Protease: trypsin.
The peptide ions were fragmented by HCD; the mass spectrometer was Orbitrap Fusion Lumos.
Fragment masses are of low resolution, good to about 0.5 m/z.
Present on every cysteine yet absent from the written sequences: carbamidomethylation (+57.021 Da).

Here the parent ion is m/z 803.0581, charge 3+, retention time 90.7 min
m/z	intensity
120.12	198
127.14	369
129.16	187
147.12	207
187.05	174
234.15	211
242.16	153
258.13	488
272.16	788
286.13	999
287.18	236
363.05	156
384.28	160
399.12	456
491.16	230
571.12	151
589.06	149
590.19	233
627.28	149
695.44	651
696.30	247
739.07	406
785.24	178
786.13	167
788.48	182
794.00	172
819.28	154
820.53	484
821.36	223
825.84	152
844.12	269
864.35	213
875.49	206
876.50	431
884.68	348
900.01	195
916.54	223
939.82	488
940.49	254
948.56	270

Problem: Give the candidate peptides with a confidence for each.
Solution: VWLLQQYSGM(ox)THEDIVQESK
Confidence: confident, 99%
Lower-ranked matches: none found

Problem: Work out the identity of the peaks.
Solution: y1+ (147.12), y2+ (234.15), a2+ (258.13), b2+ (286.13), y3+ (363.05), b3+ (399.12), y4+ (491.16), y5+ (590.19), y12++ (695.44), y13++ (739.07), y14++ (820.53), b14-H2O++ (844.12), y15-H2O++ (875.49), y15++ (884.68), y16++ (948.56)